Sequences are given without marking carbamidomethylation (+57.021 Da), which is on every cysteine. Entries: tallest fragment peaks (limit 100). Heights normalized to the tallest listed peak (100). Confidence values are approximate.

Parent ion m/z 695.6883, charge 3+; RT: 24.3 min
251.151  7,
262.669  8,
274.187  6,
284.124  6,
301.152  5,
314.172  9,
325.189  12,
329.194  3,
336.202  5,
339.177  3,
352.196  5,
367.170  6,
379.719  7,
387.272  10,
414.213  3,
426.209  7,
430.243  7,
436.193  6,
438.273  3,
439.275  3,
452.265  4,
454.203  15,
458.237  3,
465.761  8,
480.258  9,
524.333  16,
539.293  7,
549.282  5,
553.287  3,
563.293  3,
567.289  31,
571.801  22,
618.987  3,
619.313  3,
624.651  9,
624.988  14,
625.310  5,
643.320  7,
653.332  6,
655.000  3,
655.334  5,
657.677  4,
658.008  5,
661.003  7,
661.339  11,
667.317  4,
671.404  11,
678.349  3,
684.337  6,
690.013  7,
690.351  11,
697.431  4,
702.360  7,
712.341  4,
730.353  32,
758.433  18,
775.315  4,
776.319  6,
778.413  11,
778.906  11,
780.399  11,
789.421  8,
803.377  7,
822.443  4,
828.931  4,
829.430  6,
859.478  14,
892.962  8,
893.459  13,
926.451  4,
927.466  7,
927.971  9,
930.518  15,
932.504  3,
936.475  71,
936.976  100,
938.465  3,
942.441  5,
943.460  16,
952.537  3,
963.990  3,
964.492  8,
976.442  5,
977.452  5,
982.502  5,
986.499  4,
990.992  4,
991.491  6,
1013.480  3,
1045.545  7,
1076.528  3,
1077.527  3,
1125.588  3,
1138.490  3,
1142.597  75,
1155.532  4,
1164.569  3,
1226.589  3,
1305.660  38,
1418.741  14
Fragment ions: 274.187 -> y2; 387.272 -> y3; 524.333 -> y4; 262.669 -> y4^2; 671.404 -> y5; 336.202 -> y5^2; 758.433 -> y6; 379.719 -> y6^2; 859.478 -> y7; 430.243 -> y7^2; 930.518 -> y8; 465.761 -> y8^2; 1045.545 -> y9; 1142.597 -> y10; 571.801 -> y10^2; 1305.660 -> y11; 653.332 -> y11^2; 1418.741 -> y12; 778.413 -> y13^2; 828.931 -> y14^2; 892.962 -> y16^2; 936.475 -> y17^2; 624.651 -> y17^3; 657.677 -> y18^3; 301.152 -> b3; 667.317 -> b7; 780.399 -> b8; 943.460 -> b9; 1155.532 -> b11; 1226.589 -> b12; 563.293 -> y10-NH3^2; 927.466 -> y17-H2O^2; 927.971 -> y17-NH3^2; 284.124 -> b3-NH3; 690.013 -> precursor-NH3^3; 251.151 -> HL internal; 352.196 -> THL internal; 414.213 -> HLY internal; 624.988 -> y17^3 M+1; 658.008 -> y18^3 M+1; 690.351 -> precursor-NH3^3 M+1; 829.430 -> y14^2 M+1; 893.459 -> y16^2 M+1; 936.976 -> y17^2 M+1
Sequence: NVSGATHLYPDATSFHLVR
Confidence in the match: 99%
Chemical formula: C93H141N27O28
Precursor error: -0.4 ppm
Share of listed intensity explained: 65%
Bonds covered: 16 of 18
Species: Myxococcus xanthus

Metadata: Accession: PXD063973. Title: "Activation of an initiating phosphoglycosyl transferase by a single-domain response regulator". Species of origin: Myxococcus xanthus DK 1622. Conditions of this sample: strain: DK1622 background; material: cells. Enzyme: trypsin. Instrument = Orbitrap Exploris 480; fragmentation = HCD.